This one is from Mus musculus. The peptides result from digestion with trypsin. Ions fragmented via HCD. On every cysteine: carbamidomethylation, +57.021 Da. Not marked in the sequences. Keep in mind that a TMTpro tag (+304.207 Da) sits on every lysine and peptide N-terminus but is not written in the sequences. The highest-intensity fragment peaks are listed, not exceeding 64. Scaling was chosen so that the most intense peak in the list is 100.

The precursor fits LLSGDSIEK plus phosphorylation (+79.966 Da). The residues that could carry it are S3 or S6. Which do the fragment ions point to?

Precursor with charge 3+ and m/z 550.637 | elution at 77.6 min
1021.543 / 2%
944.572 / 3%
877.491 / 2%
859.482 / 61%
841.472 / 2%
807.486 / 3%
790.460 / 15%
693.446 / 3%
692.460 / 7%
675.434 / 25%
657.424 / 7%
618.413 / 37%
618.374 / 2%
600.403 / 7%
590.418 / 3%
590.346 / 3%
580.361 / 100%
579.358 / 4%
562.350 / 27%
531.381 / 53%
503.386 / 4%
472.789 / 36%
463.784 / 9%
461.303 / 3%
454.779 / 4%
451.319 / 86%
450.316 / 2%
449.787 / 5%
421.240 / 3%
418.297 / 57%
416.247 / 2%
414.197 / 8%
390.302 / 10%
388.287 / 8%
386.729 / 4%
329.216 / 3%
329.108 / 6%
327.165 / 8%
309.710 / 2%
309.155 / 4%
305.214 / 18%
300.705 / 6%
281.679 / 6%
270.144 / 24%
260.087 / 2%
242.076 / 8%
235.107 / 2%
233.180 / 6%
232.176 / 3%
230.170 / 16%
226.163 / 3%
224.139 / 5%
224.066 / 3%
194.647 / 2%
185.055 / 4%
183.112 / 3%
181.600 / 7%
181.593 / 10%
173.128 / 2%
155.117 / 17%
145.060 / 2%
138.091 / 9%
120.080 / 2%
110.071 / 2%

The peptide is LLSGDS(ph)IEK, with the modification on S6. Compatible with b3 at 618.413 and b5 at 790.460: S6. Not compatible: S3.

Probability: 0.99
Interpreted peaks:
145.060 int. SG
226.163 y1²⁺
242.076 int. SGD-H2O
260.087 int. SGD
281.679 y2-H2O²⁺
305.214 whole tag
390.302 a1
418.297 b1
451.319 y1
503.386 a2
531.381 b2
562.350 y2-H2O
580.361 y2
590.418 a3
600.403 b3-H2O
618.413 b3
657.424 b4-H2O
675.434 b4
693.446 y3
790.460 b5
859.482 b6-H3PO4
877.491 y5-H3PO4
1021.543 y7-H3PO4